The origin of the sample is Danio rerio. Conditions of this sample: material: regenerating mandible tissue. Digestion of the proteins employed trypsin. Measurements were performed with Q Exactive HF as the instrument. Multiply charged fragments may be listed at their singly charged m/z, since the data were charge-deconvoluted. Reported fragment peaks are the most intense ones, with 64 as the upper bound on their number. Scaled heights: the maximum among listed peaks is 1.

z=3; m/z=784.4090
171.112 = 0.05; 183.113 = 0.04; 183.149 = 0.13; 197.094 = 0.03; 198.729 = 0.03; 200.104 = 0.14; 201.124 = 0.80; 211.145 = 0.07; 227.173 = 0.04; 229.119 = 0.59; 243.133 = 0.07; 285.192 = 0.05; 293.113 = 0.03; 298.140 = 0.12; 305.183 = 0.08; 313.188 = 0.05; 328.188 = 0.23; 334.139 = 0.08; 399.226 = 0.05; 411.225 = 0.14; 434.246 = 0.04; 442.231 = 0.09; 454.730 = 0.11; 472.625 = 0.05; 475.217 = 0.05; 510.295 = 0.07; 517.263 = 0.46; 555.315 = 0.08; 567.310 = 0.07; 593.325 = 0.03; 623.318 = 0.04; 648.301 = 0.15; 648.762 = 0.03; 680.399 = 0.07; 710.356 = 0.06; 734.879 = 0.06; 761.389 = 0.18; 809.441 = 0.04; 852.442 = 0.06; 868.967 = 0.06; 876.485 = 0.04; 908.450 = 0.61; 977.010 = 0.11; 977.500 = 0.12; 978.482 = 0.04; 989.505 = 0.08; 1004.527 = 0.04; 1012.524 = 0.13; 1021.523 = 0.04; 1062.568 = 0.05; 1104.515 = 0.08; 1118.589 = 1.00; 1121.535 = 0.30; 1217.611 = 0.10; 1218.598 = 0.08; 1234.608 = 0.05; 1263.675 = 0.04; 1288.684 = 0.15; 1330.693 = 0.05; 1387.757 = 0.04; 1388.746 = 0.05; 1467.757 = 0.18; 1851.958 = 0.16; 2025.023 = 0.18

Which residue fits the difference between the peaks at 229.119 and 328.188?
Measured gap 99.069 versus residue mass 99.068: a match to valine (V).

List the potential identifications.
DIVATN[Deamidated]GVIHLIDEVLMPDSAK
Conf.: confident, 98%

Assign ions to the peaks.
y21++ = 1118.589 | a2 = 201.124 | b2 = 229.119 | y5 = 517.263 | b3 = 328.188 | y13 = 1467.757 | y7 = 761.389 | y17 = 1851.958 | y6 = 648.301 | y19++ = 1012.524 | y18++ = 977.010 | y11 = 1217.611 | y3 = 305.183 | y10 = 1104.515 | y9 = 989.505 | y16++ = 868.967 | y12 = 1330.693 | b4 = 399.226 | int. VA = 171.112 | b10 = 1021.523

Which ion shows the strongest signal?
That's y21++ at m/z 1118.589, in other words the last 21 residues (IVATNGVIHLIDEVLMPDSAK), charge 2+.

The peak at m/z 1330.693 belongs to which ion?
The signal at m/z 1330.693 corresponds to y12, namely the last 12 residues (LIDEVLMPDSAK), charge 1+.

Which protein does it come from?
Periostin (postnb, A0A0R4IS83), residues 350 to 371.